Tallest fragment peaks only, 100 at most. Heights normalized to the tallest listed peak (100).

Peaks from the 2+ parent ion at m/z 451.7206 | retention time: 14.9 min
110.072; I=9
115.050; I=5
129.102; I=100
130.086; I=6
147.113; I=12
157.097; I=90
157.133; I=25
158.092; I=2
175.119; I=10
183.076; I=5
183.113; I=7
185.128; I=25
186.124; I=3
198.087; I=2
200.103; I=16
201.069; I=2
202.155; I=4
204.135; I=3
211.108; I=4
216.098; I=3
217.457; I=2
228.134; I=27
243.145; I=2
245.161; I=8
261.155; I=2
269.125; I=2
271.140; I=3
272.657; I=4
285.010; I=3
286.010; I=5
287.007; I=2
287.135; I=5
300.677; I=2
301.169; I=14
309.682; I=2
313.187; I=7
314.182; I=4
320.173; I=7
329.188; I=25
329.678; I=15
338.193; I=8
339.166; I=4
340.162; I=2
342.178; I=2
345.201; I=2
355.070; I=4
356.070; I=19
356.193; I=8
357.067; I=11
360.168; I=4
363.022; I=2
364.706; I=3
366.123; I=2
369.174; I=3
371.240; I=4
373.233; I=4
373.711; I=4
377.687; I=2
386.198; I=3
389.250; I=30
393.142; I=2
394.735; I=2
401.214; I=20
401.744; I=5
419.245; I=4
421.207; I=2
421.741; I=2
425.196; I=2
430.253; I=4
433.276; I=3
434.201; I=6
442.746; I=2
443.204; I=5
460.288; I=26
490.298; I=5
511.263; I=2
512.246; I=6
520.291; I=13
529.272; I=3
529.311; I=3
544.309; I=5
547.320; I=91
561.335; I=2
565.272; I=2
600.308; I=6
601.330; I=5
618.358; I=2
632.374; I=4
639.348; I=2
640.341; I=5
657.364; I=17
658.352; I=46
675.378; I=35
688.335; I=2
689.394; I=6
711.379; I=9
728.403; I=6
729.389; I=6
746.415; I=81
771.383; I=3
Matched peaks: 175.119: y1+ | 419.245: y3+ | 520.291: y4+ | 771.383: y6+ | 386.198: y6++ | 158.092: y1-NH3+ | 639.348: y5-H2O+ | 320.173: y5-H2O++ | 377.687: y6-NH3++ | 366.123: b3-NH3+ | 443.204: parent-NH3++ | 110.072: immonium H
Rank 1: MNHTMLR
Reliability: 0.85
Lower-ranked matches: -
Mods: none | Molecular formula: C36H63N13O10S2 | Theoretical neutral mass: 901.4262 Da | Precursor mass error: +0.5 ppm | Explained intensity: 6% | Bonds covered: 4 of 6 | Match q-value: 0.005 | Source protein: Lactoylglutathione lyase (A0A0F7SH76) | Position in protein: 14-20 | Residues the ladder does not order: N2-H3, M5-L6

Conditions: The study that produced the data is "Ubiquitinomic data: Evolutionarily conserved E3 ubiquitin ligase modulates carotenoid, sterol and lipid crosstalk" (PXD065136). Biological source: Phaffia rhodozyma. Experimental condition: strain: CBS 6938; material: cells; time: 12 h culture; extract: K-ε-GG ubiquitin remnant peptide enrichment. The protein sample was treated with trypsin for digestion. Recorded with HCD fragmentation (instrument: Q Exactive HF-X).